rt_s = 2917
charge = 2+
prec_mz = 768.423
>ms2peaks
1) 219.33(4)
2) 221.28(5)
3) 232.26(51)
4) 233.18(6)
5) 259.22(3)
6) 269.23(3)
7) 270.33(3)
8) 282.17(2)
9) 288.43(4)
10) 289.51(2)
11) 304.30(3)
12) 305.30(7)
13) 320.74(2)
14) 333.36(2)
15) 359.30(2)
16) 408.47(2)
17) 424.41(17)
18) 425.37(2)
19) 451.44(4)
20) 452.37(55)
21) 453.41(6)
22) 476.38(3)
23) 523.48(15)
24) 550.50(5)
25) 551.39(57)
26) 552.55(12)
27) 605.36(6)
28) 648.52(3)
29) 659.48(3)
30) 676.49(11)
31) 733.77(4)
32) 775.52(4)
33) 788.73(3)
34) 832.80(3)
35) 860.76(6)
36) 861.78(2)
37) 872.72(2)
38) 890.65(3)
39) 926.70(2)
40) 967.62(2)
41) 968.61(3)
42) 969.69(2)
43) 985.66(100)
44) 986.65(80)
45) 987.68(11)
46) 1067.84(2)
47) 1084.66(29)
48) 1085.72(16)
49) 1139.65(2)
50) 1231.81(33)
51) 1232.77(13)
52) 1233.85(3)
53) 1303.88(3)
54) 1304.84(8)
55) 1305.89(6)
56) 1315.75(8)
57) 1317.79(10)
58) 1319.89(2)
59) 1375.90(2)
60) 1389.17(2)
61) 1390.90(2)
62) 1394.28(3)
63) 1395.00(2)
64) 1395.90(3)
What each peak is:
- y2, 232.26
- y4, 476.38
- y5, 605.36
- y6, 676.49
- y7, 775.52
- y9, 985.66
- y10, 1084.66
- b1, 452.37
- b2, 551.39
- b3, 648.52
- b5, 860.76
- b9, 1304.84
- y9-H2O, 967.62
- y9-NH3, 968.61
- a1, 424.41
- a2, 523.48
- b1 M+1, 453.41
- b2 M+1, 552.55
- b5 M+1, 861.78
- y9 M+1, 986.65
- y10 M+1, 1085.72
- b9 M+1, 1305.89
Leading candidate: (itraq8)-FVPIVAEEDGR (prob. 0.99)
Mods: an iTRAQ 8-plex tag on the N-terminus
Elemental formula: C62[13C]7H110N17[15N]O21
Calculated mass: 1534.8298 Da
Matched intensity: 72%
Backbone bonds with an ion: 8 of 10
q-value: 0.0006
Protein: ATP-sensitive inward rectifier potassium channel 11 (Kcnj11, P70673)
Position in protein: 315-325
Measured neutral mass: 1534.831 Da
Order taken from the database: E8-D9, G10-R11

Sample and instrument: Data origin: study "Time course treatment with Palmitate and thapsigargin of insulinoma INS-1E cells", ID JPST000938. Species sampled: Rattus rattus. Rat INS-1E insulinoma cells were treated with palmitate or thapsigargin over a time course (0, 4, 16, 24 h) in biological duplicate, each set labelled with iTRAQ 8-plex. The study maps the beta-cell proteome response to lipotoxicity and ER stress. Recorded for this sample: material: INS-1E insulinoma cells; strain: INS-1E. Cleavage enzyme: trypsin. Peptides were fragmented with CID and the spectra were recorded on LTQ Orbitrap Velos. Fragment m/z values are accurate only to about 0.5.